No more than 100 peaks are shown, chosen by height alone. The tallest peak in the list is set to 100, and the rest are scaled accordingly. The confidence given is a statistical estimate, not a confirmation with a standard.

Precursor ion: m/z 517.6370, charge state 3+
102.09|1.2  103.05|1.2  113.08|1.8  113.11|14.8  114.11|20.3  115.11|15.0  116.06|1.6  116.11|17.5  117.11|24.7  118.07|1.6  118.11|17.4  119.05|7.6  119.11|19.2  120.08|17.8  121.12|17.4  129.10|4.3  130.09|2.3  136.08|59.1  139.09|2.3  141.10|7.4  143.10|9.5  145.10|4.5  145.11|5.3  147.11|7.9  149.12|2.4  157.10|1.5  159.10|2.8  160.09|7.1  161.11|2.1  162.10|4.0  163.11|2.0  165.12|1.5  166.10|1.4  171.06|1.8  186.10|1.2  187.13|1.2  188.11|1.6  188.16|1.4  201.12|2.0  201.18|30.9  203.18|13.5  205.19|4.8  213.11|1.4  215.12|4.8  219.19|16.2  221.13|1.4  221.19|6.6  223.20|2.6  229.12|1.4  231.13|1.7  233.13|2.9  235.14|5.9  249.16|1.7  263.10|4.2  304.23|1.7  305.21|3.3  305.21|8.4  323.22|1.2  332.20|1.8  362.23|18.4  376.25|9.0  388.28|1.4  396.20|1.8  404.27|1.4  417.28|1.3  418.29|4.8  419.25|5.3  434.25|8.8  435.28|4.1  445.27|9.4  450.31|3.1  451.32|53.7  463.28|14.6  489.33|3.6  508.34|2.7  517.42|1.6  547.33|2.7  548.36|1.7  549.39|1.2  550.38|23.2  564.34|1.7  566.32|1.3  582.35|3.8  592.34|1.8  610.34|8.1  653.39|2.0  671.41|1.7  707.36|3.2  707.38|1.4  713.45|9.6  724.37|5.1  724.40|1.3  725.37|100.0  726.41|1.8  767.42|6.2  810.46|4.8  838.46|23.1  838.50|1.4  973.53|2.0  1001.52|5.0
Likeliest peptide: (itraq8)-GTFDIYVK(itraq8)
Conf.: near certain, 99%
Theoretical neutral mass: 1549.8966 Da; Precursor error: -4.8 ppm; Share of listed intensity explained: 63%; Backbone bonds with an ion: 7 of 7; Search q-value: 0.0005; Source protein: cAMP-dependent protein kinase type II-beta regulatory subunit (Prkar2b, P31324)
Fragment annotation: 451.32 is y(1) +K(itraq8), 550.38 is y(2) +V, 713.45 is y(3) +Y, 362.23 is b(1) +(itraq8)-G, 463.28 is b(2) +T, 610.34 is b(3) +F, 725.37 is b(4) +D, 838.46 is b(5) +I, 1001.52 is b(6) +Y, 445.27 is b(2)-18, 592.34 is b(3)-18, 707.36 is b(4)-18, 435.28 is a(2), 582.35 is a(3), 810.46 is a(5), 973.53 is a(6), 201.12 is internal DI-28, 229.12 is internal DI, 263.10 is internal FD, 136.08 is imm(Y), 305.21 is intact tag, 113.11 is tag reporter, 114.11 is tag reporter, 115.11 is tag reporter, 116.11 is tag reporter, 117.11 is tag reporter, 118.11 is tag reporter, 119.11 is tag reporter, 121.12 is tag reporter

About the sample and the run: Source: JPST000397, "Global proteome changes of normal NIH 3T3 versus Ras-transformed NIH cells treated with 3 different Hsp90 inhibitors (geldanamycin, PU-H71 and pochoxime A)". Material from Mus musculus was analysed. Sample conditions: material: cultured fibroblast cells; time: 24 h treatment; medium: DMEM with 10% fetal bovine serum; mixed in run: normal NIH-3T3 and Ras-transformed NIH-3T3 cells treated with vehicle (DMSO), geldanamycin, PU-H71 or pochoxime A. Protease for the digest: trypsin. MS/MS acquired on TripleTOF 5600.